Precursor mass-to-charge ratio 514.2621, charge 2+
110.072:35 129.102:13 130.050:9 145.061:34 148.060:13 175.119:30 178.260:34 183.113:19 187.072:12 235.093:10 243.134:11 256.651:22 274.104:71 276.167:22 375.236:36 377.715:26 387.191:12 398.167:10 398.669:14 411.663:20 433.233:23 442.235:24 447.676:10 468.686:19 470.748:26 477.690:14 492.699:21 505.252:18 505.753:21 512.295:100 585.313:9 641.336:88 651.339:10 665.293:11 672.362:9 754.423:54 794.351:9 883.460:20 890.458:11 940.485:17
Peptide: SGELEHVTR - 99%
Error: +0.2 ppm; Intensity explained: 72%; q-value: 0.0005; Protein: ATP-dependent 6-phosphofructokinase, liver type (PFKL, P17858); Location: 763-771; Taxon: Homo sapiens
Fragment ions:
110.07	Imm-H
145.06	b2
175.12	y1
187.07	internal GE
243.13	internal EL
256.65	y4²⁺
274.10	b3
276.17	y2
375.24	y3
377.72	y6²⁺
387.19	b4
433.23	y7-H2O²⁺
442.24	y7²⁺
470.75	y8²⁺
505.25	precursor-H2O²⁺
505.75	precursor-NH3²⁺
512.30	y4
641.34	y5
754.42	y6
883.46	y7
940.49	y8

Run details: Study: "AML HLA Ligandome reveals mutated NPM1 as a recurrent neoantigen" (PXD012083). Sample from Homo sapiens. Sample conditions: clinical group: acute myeloid leukemia; extract: HLA-bound peptides (immunoprecipitation). No protease was used to prepare these peptides. The spectra were recorded with HCD fragmentation.